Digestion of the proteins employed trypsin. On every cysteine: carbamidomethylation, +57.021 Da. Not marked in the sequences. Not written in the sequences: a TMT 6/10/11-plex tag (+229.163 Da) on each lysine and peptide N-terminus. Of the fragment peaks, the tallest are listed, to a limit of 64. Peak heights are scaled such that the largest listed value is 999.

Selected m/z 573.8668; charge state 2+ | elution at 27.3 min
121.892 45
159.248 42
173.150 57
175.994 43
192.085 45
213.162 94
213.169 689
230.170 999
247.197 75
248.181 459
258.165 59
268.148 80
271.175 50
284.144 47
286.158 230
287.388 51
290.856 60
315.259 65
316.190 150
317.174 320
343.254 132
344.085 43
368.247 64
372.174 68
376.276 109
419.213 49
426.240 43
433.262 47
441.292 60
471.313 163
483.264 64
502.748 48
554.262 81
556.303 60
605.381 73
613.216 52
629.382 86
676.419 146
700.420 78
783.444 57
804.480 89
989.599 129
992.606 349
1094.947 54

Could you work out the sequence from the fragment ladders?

The precursor appears at m/z 573.8668 with charge 2+; its neutral mass is 1145.719 Da.

From a start of water plus a proton (19.018), the y ions read from the C-terminal end:
y1 376.276: +357.258 = K(+229.16)
y? 605.381: +229.105 = a gap (could be Q + T, in either order)
y? 676.419: +71.038 = A
y? 804.480: +128.061 = Q
From the last y ion to the whole peptide (MH+): 342.25 = L/I with the terminal +229.16

We read the b series from the N-terminus, starting from a proton (1.007):
b1 343.254: +342.247 = L/I with the terminal +229.16
b2 471.313: +128.059 = Q
b4 629.382: +158.069 = a gap (could be A + S, or G + T, in either order)
b5 700.420: +71.038 = A
End of the b ladder to MH+ - H2O: 428.30 = a gap (could be A + K(+229.16), in either order)

b 629.382 plus y 605.381 differs from the neutral mass plus two protons by 87.03 = S
b 700.420 plus y 376.276 differs from the neutral mass plus two protons by 71.04 = A

The peptide LQASAAK is the match, with a theoretical mass of 1145.717 Da. Caveat: nothing in these steps tells L from I.

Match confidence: confident, 99%
Interpreted peaks:
- 230.170: intact tag
- 471.313: b2
- 676.419: y5
- 343.254: b1
- 376.276: y1
- 804.480: y6
- 629.382: b4
- 700.420: b5
- 605.381: y4
- 315.259: a1